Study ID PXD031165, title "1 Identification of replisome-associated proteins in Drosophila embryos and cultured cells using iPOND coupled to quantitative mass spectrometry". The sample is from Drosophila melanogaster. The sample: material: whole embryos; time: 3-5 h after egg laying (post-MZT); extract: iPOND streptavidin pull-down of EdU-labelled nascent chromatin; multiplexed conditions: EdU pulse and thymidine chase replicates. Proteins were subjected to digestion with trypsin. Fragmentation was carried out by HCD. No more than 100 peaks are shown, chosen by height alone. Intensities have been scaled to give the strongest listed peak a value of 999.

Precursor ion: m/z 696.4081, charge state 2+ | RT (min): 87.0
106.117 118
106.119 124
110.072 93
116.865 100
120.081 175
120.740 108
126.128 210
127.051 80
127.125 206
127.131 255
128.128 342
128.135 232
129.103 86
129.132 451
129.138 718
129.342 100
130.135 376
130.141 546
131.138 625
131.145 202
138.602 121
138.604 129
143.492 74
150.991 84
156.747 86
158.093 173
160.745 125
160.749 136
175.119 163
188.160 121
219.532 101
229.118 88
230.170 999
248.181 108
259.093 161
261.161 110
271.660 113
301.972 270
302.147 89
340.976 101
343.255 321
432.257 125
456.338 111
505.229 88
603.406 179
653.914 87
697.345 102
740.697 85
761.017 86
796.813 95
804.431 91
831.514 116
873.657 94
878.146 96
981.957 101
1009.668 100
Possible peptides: {"(+229.16)-LIFVEEIGSR": "99%"}
Calculated mass: 1390.8023 Da
Mass error: -0.5 ppm
Share of listed intensity explained: 65%
Cleavages seen: 6 of 9
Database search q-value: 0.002
Taxon: Drosophila melanogaster
Residues whose order the peaks leave open: V4-E5, I7-S9
Interpreted peaks: 230.170 whole tag, 129.138 reporter, 131.138 reporter, 130.141 reporter, 129.132 reporter, 130.135 reporter, 128.128 reporter, 343.255 b1, 127.131 reporter, 128.135 reporter, 126.128 reporter, 127.125 reporter, 131.145 reporter, 603.406 b3, 120.081 imm F, 158.093 y1-17, 175.119 y1, 432.257 y4, 831.514 b5, 456.338 b2, 302.147 y3-17, 505.229 int FVEE